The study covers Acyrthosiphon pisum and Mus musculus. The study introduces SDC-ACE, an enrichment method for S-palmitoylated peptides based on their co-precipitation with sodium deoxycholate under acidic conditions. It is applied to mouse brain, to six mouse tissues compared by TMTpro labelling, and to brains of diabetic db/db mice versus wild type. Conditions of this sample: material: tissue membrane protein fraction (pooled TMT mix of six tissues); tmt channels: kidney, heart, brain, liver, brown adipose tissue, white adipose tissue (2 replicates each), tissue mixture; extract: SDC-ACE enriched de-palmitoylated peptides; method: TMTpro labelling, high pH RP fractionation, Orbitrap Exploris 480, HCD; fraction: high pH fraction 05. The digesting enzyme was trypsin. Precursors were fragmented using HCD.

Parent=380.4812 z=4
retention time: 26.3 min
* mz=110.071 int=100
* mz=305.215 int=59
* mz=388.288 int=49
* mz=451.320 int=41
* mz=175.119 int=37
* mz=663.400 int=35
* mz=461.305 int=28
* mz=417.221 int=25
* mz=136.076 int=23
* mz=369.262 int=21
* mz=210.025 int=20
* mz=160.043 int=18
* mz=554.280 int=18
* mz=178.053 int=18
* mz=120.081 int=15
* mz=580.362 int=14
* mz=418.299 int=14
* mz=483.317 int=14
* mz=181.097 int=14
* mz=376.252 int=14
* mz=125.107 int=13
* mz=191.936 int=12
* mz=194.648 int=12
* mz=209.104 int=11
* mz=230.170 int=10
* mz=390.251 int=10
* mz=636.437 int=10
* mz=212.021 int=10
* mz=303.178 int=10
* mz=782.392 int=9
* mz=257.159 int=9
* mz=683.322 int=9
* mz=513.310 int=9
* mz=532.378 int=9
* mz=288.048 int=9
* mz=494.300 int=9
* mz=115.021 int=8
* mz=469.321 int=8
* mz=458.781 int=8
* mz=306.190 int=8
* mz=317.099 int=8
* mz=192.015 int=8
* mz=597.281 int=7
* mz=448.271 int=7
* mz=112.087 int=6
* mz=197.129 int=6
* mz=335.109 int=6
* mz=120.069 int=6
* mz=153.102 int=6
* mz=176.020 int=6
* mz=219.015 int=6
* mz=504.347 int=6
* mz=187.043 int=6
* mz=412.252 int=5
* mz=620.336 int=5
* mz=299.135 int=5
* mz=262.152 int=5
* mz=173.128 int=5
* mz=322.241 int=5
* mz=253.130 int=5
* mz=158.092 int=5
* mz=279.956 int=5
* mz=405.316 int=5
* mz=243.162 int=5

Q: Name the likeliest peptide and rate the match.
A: [TMTpro]-K[TMTpro]VEHNQR
Probability: 0.99
Could also be: n/a

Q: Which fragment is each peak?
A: 175.119 y1, 303.178 y2, 417.221 y3, 554.280 y4, 683.322 y5, 782.392 y6, 369.262 b1^2+, 483.317 b3^2+, 158.092 y1-NH3, 110.071 immonium H, 112.087 immonium R-NH3, 305.215 tag ion

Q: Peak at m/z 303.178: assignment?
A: Peak at m/z 303.178, assigned y2: the last 2 residues (QR), charge 1+.

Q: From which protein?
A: Cytochrome P450 2A4 (Cyp2a4, P15392, Mus musculus), residues 251 to 257; it is shared, with other genes numbering 1.